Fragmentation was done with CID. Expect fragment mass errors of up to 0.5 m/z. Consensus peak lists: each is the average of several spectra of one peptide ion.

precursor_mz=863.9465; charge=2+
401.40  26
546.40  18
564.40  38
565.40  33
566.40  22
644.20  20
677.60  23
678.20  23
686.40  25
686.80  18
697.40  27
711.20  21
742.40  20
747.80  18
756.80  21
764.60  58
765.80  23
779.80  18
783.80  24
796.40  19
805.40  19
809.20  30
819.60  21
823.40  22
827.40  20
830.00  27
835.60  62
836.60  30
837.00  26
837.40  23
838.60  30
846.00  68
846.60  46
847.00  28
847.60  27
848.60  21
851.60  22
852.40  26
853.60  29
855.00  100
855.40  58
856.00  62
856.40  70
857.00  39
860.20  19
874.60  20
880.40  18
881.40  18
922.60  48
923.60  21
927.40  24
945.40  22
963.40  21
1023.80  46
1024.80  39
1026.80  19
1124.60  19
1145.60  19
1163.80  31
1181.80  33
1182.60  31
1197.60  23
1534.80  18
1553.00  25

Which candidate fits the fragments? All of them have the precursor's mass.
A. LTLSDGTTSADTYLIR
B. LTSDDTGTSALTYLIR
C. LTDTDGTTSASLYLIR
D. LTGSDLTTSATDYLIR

Option C, LTDTDGTTSASLYLIR. b and y ions that find a matching peak: 7 for A, 5 for B, 15 for C and 6 for D.

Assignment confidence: 0.99
Explained peaks: y3 401.40 | b5 546.40 | y4 564.40 | y5 677.60 | b7-H2O 686.40 | y6 764.60 | b8 805.40 | y7 835.60 | y7 isotope 836.60 | precursor-H2O++ 855.00 | b9-H2O 874.60 | y8 922.60 | y8 isotope 923.60 | b10-H2O 945.40 | b10 963.40 | y9 1023.80 | y10 1124.60 | b12-H2O 1145.60 | b12 1163.80 | y11 1181.80 | b15-H2O 1534.80 | b15 1553.00